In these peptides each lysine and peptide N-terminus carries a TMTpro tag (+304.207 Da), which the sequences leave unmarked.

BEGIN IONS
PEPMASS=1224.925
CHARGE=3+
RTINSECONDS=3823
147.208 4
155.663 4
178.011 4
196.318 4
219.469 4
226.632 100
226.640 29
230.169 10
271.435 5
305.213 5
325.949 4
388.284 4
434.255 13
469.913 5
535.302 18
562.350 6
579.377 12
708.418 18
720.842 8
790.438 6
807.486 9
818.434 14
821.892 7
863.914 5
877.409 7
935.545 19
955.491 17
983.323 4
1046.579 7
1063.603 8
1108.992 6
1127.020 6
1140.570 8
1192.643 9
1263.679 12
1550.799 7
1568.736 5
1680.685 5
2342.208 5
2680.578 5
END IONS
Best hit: ETPWHGQGQDQGQGPSQESAAEQGAVEKQ
Confidence: 99%
Modified residues: only the fixed ones; Intensity explained: 49%; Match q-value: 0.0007; From protein: Synaptophysin-like protein 2 (Sypl2, O89104); Taxon: Mus musculus; Measured neutral mass: 3671.753 Da; Order taken from the database: P3-W4, G6-Q7, G8-D10, G12-Q13, G14-Q17, E18-A20, G24-A25, K28-Q29
Annotated peaks:
305.21,whole tag
434.26,b1
535.30,b2
562.35,y2-NH3
579.38,y2
708.42,y3
720.84,b10^2
790.44,a4
807.49,y4
818.43,b4
877.41,b13^2
935.55,y6
955.49,b5
1046.58,y7-NH3
1063.60,y7
1140.57,b7
1192.64,y8
1263.68,y9
1550.80,y12
1568.74,b11

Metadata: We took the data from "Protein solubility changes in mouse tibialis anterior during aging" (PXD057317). The biological source of the sample is Mus musculus. Tissue fractions run on short SDS gels, in-gel trypsin digestion, 18-plex TMT labelling, pooled, basic pH reverse-phase HPLC fractionation, nano C18 LC-MS/MS (90 min) on Orbitrap Exploris 480, data-dependent HCD. enzyme=trypsin. Fragmentation by HCD; spectra measured on Orbitrap Exploris 480.